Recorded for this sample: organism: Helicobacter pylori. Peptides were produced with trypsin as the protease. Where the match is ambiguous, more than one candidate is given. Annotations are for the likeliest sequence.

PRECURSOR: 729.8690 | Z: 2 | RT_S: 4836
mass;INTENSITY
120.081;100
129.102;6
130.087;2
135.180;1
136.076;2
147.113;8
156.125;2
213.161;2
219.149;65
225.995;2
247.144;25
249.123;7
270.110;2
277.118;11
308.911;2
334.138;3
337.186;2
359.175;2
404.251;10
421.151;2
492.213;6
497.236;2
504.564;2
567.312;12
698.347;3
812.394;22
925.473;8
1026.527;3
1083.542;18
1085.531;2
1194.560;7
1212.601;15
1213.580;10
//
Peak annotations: 147.113 (y1); 404.251 (y4); 567.312 (y5); 698.347 (y6); 812.394 (y7); 925.473 (y8); 1026.527 (y9); 1083.542 (y10); 1212.601 (y11); 247.144 (b2); 129.102 (y1-H2O); 130.087 (y1-NH3); 1194.560 (y11-H2O); 219.149 (a2); 249.123 (internal FE-CO); 277.118 (internal FE); 334.138 (internal FEG); 359.175 (internal INM); 120.081 (imm F); 136.076 (imm Y)
Peptide: VFEGTINMYGSIK
Conf.: 0.99
Competing matches: none close
Calculated monoisotopic mass: 1457.7225 Da
Cleavages seen: 9 of 12
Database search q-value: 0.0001
Neutral mass: 1457.723 Da
Residues the ladder does not order: V1-F2, G10-I12